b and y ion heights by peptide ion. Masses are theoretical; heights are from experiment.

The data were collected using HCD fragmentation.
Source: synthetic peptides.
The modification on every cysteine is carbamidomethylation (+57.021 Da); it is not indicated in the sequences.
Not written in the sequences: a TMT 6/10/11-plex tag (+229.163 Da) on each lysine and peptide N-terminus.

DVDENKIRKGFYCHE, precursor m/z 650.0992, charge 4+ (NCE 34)
771.76[33] b13^3+|751.73[17] y14^3+|718.42[17] b12^3+|680.37[67] y12^3+|637.35[50] y11^3+|580.32[17] b6^2+|559.29[100] b3|345.20[67] b1|285.12[83] y2|148.06[33] y1

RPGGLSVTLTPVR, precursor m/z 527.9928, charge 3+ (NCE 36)
1211.73[7] b10|1196.70[10] y12|1110.68[3] b9|997.60[10] b8|985.60[2] y9|896.55[9] b7|872.52[20] y8|797.48[12] b6|785.49[18] y7|710.45[5] b5|
704.43[19] b12^2+|686.42[83] y6|654.90[7] b11^2+|606.37[67] b10^2+|598.85[6] y12^2+|597.37[47] b4|585.37[43] y5|555.85[49] b9^2+|499.30[63] b8^2+|472.29[49] y4|
448.78[22] b7^2+|399.25[29] b6^2+|386.27[10] b1|371.24[29] y3|355.73[7] b5^2+|299.19[8] b4^2+|274.19[2] y2|193.64[7] b1^2+|186.12[4] y3^2+|175.12[100] y1

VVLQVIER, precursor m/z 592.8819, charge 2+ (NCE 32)
1010.64[55] b7|881.60[45] b6|856.53[97] y7|768.52[100] b5|757.46[39] y6|669.45[82] b4|644.37[15] y5|541.39[32] b3|516.31[5] y4|428.31[32] b2|
417.25[6] y3|329.24[52] b1|304.16[5] y2|175.12[87] y1

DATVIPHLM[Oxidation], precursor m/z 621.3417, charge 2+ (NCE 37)
963.55[2] b7|826.49[3] b6|729.43[100] b5|616.35[90] b4|538.82[1] b8^2+|517.28[26] b3|513.25[13] y4|482.28[11] b7^2+|449.25[6] y8^2+|416.23[2] b2|
416.20[4] y3|345.20[4] b1|279.14[10] y2|166.05[5] y1

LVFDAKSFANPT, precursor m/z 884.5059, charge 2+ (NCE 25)
1064.59[5] y8|824.98[6] b11^2+|776.45[100] b10^2+|775.46[2] b5|719.43[28] b9^2+|704.42[24] b4|683.91[14] b8^2+|610.38[5] b7^2+|589.39[5] b3|566.86[7] b6^2+|
442.32[19] b2|343.25[22] b1|331.16[7] y3|217.12[18] y2

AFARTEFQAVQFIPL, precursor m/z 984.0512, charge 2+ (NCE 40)
1625.86[2] b12|1478.80[7] b11|1350.74[11] b10|1292.69[2] y11|1251.67[13] b9|1180.63[8] b8|1052.57[5] b7|905.50[6] b6|813.44[4] b12^2+|739.90[76] b11^2+|
675.87[71] b10^2+|626.34[100] b9^2+|590.82[84] b8^2+|526.79[4] b7^2+|519.31[6] b3|448.28[23] b2|342.24[2] y3|301.21[14] b1|229.15[80] y2|132.10[1] y1

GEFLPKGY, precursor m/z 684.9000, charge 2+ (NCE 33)
1082.61[3] y7|953.57[10] y6|806.50[11] y5|773.44[1] b5|693.41[100] y4|676.39[87] b4|596.36[5] y3|594.36[18] b7^2+|565.85[33] b6^2+|563.30[34] b3|
416.23[34] b2|287.19[10] b1

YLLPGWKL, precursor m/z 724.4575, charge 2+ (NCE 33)
1055.68[10] y7|959.56[3] b6|942.60[15] y6|829.51[100] y5|773.48[2] b5|732.46[7] y4|675.44[4] y3|658.91[18] b7^2+|619.40[73] b3|506.32[55] b2|
489.36[9] y2|415.26[3] y5^2+|393.23[33] b1

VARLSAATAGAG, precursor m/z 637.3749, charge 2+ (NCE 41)
1127.67[10] b10|1070.65[3] b9|999.61[9] b8|945.51[11] y11|898.57[11] b7|827.53[7] b6|756.49[3] b5|599.86[14] b11^2+|564.34[100] b10^2+|556.38[3] b3|
535.83[45] b9^2+|500.31[64] b8^2+|449.79[25] b7^2+|414.27[13] b6^2+|400.28[30] b2|329.24[16] b1|275.14[7] y4|204.10[15] y3|147.08[32] y2

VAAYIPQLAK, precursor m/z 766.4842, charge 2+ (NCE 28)
1203.73[7] y9|1156.69[3] b9|1132.69[5] y8|1085.66[2] b8|1061.66[6] y7|972.57[2] b7|898.59[11] y6|785.51[100] y5|747.46[79] b5|634.38[38] b4|
560.40[6] y3|471.31[21] b3|447.31[11] y2|400.28[16] b2|393.26[2] y5^2+|376.28[16] y1|329.24[25] b1

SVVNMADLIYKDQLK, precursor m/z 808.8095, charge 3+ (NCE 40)
1796.04[1] y11|1665.00[2] y10|1593.96[3] y9|1365.85[7] y7|1335.72[4] b10|1252.77[18] y6|1172.65[15] b9|1089.70[12] y5|1059.57[31] b8|1054.61[2] y14^2+|
1025.08[2] b14^2+|1005.08[5] y13^2+|968.53[6] b13^2+|955.54[7] y12^2+|946.49[100] b7|904.51[19] b12^2+|898.52[4] y11^2+|846.99[5] b11^2+|833.00[9] y10^2+|831.46[19] b6|
797.48[5] y9^2+|760.42[28] b5|739.97[26] y8^2+|732.45[43] y4|683.43[8] y7^2+|629.38[79] b4|626.89[18] y6^2+|617.42[52] y3|545.36[8] y5^2+|515.34[51] b3|
489.36[26] y2|416.27[83] b2|376.28[59] y1|317.20[79] b1